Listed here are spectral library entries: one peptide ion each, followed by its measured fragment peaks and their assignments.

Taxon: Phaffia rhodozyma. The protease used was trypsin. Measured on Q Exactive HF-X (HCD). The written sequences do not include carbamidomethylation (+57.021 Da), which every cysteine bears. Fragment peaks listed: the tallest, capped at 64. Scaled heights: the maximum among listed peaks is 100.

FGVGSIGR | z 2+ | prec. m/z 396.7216
peak(110.072, 12)
peak(120.076, 3)
peak(120.081, 100) <imm F>
peak(129.102, 12) <int GV-CO>
peak(130.086, 6)
peak(131.082, 10)
peak(132.080, 3)
peak(136.075, 7)
peak(143.118, 5)
peak(145.097, 6)
peak(147.113, 9)
peak(157.097, 5) <int GV>
peak(157.133, 6)
peak(158.092, 4) <y1-NH3>
peak(159.091, 4)
peak(170.060, 3)
peak(173.092, 4)
peak(173.128, 4) <int SI-CO>
peak(175.086, 3)
peak(175.119, 15) <y1>
peak(177.102, 16) <a2>
peak(183.113, 3) <int SI-H2O>
peak(185.129, 3)
peak(187.144, 19)
peak(201.123, 3) <int SI>
peak(205.097, 34) <b2>
peak(208.953, 11)
peak(210.950, 8)
peak(215.114, 5) <y2-NH3>
peak(215.139, 4)
peak(216.893, 4)
peak(221.961, 15)
peak(226.118, 3)
peak(232.141, 4) <y2>
peak(239.971, 19)
peak(240.135, 3)
peak(249.160, 4)
peak(262.139, 7)
peak(266.958, 5)
peak(278.023, 11)
peak(296.034, 3)
peak(304.166, 3) <b3>
peak(311.170, 4)
peak(316.687, 3)
peak(317.189, 8)
peak(320.918, 4)
peak(331.176, 4)
peak(345.223, 3) <y3>
peak(355.087, 3)
peak(368.135, 8)
peak(368.192, 6)
peak(375.223, 5)
peak(431.748, 7)
peak(432.256, 10) <y4>
peak(447.175, 4)
peak(471.265, 4) <y5-H2O>
peak(488.290, 24)
peak(489.278, 80) <y5>
peak(544.832, 4)
peak(588.346, 28) <y6>
peak(609.321, 3)
peak(633.367, 6)
peak(645.367, 56) <y7>
peak(645.429, 3)
Probability correct: 99%

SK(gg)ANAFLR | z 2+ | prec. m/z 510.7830
peak(110.071, 24)
peak(120.081, 18) <imm F>
peak(127.087, 7)
peak(129.102, 33)
peak(136.076, 13)
peak(141.102, 8)
peak(147.113, 13)
peak(155.081, 8)
peak(159.077, 6)
peak(166.061, 13)
peak(171.076, 8)
peak(173.092, 9)
peak(175.119, 34) <y1>
peak(183.149, 23)
peak(184.073, 6)
peak(185.092, 6)
peak(186.087, 6)
peak(198.123, 7)
peak(211.144, 10)
peak(216.098, 33)
peak(216.134, 7)
peak(217.477, 10)
peak(223.107, 6)
peak(225.747, 6)
peak(226.118, 24)
peak(235.119, 22)
peak(244.129, 6)
peak(253.129, 6)
peak(268.165, 10)
peak(271.140, 26)
peak(288.203, 9) <y2>
peak(295.141, 10)
peak(295.583, 6)
peak(311.207, 38)
peak(330.176, 9) <b2>
peak(339.203, 16)
peak(342.176, 6)
peak(368.228, 18)
peak(383.228, 16)
peak(396.225, 20)
peak(435.271, 10) <y3>
peak(452.731, 8)
peak(461.736, 9)
peak(467.267, 6) <y7++>
peak(482.271, 9)
peak(506.308, 12) <y4>
peak(519.286, 6)
peak(577.111, 7)
peak(577.295, 6)
peak(620.351, 30) <y5>
peak(662.365, 8)
peak(681.403, 6)
peak(691.388, 100) <y6>
peak(698.377, 6)
peak(705.366, 9)
peak(712.335, 7)
peak(712.585, 7)
peak(738.424, 7)
peak(785.408, 27)
peak(804.435, 7)
peak(901.669, 7)
peak(902.031, 8)
peak(903.891, 6)
peak(905.016, 6)
Probability correct: 99%

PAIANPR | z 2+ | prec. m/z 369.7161
peak(110.072, 33)
peak(115.050, 13)
peak(115.087, 11)
peak(116.071, 7)
peak(120.081, 19)
peak(129.102, 63)
peak(130.086, 14)
peak(136.076, 31)
peak(141.102, 31) <a2>
peak(143.082, 14)
peak(143.118, 59)
peak(147.113, 17)
peak(149.045, 33)
peak(155.081, 7)
peak(157.061, 10)
peak(158.092, 7) <y1-NH3>
peak(161.092, 7)
peak(167.055, 100)
peak(169.097, 26) <b2>
peak(171.113, 18)
peak(173.129, 9)
peak(175.119, 55) <y1>
peak(180.102, 53)
peak(183.149, 9)
peak(187.144, 40)
peak(197.128, 9)
peak(215.139, 7)
peak(217.133, 7)
peak(225.043, 7)
peak(235.119, 8)
peak(237.123, 7)
peak(256.650, 13)
peak(262.152, 10)
peak(268.156, 9)
peak(281.051, 8)
peak(290.146, 41)
peak(299.061, 87)
peak(313.174, 21)
peak(322.187, 7)
peak(325.147, 8)
peak(327.077, 25)
peak(332.167, 14)
peak(333.687, 26)
peak(351.174, 21)
peak(362.212, 14)
peak(367.219, 10)
peak(375.235, 14)
peak(386.148, 7)
peak(415.743, 9)
peak(446.232, 7)
peak(457.252, 16) <y4>
peak(460.240, 10)
peak(482.283, 10)
peak(497.748, 7)
peak(535.307, 9)
peak(568.236, 40)
peak(569.314, 8)
peak(570.336, 26) <y5>
peak(595.366, 7)
peak(596.369, 10)
peak(625.343, 10)
peak(641.372, 33) <y6>
peak(666.367, 12)
peak(723.413, 8)
Probability correct: 98%

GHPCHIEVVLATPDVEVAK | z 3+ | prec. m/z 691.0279
peak(110.072, 15) <imm H>
peak(120.081, 17)
peak(129.102, 12) <y1-H2O>
peak(136.076, 8)
peak(147.113, 12) <y1>
peak(167.093, 15) <a2>
peak(169.097, 8)
peak(178.061, 16)
peak(185.128, 7) <int LA>
peak(186.124, 35)
peak(195.088, 61) <b2>
peak(209.103, 8)
peak(213.087, 7) <int PD>
peak(214.118, 8)
peak(218.150, 10) <y2>
peak(227.175, 7)
peak(248.160, 7)
peak(312.155, 6) <int PDV>
peak(317.218, 8) <y3>
peak(351.660, 8) <b6++>
peak(371.155, 9)
peak(379.208, 18) <y7++>
peak(404.225, 8)
peak(416.181, 79) <b7++>
peak(432.245, 30)
peak(435.270, 7)
peak(441.197, 14) <int PDVE>
peak(446.261, 8) <y4>
peak(451.718, 18)
peak(465.716, 100) <b8++>
peak(501.252, 17)
peak(506.309, 8)
peak(508.234, 7) <int PCHI>
peak(515.250, 54) <b9++>
peak(517.310, 10)
peak(540.266, 10) <int PDVEV>
peak(542.794, 20)
peak(545.328, 12) <y5>
peak(571.792, 17) <b10++>
peak(578.310, 8)
peak(589.229, 14) <b5>
peak(637.275, 14) <int PCHIE>
peak(648.341, 7)
peak(696.867, 19)
peak(736.342, 12) <int PCHIEV>
peak(745.390, 30)
peak(750.429, 7)
peak(757.409, 54) <y7>
peak(831.356, 15) <b7>
peak(835.414, 11)
peak(858.456, 29) <y8>
peak(876.488, 12)
peak(906.519, 9)
peak(911.484, 7) <y9-H2O>
peak(929.495, 36) <y9>
peak(930.477, 20) <y17-NH3++>
peak(931.415, 10)
peak(932.534, 10)
peak(947.522, 13)
peak(1029.492, 17) <b9>
peak(1042.575, 21) <y10>
peak(1141.652, 7) <y11>
peak(1295.664, 7)
peak(1392.731, 9)
Probability correct: 99%